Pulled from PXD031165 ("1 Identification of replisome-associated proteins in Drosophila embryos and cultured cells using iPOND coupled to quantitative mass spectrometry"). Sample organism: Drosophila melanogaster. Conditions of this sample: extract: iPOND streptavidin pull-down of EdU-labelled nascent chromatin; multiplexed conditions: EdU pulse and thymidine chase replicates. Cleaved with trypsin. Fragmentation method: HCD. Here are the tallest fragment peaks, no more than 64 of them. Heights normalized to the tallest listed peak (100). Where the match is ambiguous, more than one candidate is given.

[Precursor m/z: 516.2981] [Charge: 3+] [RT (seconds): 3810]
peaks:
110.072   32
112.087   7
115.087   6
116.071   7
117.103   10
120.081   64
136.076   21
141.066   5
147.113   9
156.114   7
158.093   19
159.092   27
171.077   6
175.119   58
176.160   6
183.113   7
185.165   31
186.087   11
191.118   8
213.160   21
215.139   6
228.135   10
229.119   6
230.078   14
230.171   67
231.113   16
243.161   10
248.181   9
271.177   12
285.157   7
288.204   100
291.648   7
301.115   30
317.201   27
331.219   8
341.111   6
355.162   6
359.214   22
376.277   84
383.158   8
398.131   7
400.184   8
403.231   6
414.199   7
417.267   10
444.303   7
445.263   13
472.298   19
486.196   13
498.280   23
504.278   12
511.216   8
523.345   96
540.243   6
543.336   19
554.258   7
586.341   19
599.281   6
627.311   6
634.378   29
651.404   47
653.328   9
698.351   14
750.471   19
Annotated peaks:
mz,ion
376.28,y1 +K(+229.16)
523.35,y2 +F
651.40,y3 +Q
750.47,y4 +V
213.16,b2 +VL
627.31,b6
698.35,b7 +A
634.38,y3-NH3
185.17,a2
285.16,int NAV
301.12,int GQD
400.18,int DNAV
414.20,int LGQD
120.08,imm. F
230.17,intact tag
First choice: VLGQDNAVVQFK(+229.16) - 99%
Modified residues: a TMT 6/10/11-plex tag on K12 | Calculated mass: 1545.8718 Da | Mass error: +0.4 ppm | Share of listed intensity explained: 43% | Bonds covered: 7 of 11 | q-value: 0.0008 | From protein: Small ubiquitin-related modifier (Sumo, O97102) | Species: Drosophila melanogaster | Measured neutral mass: 1545.872 Da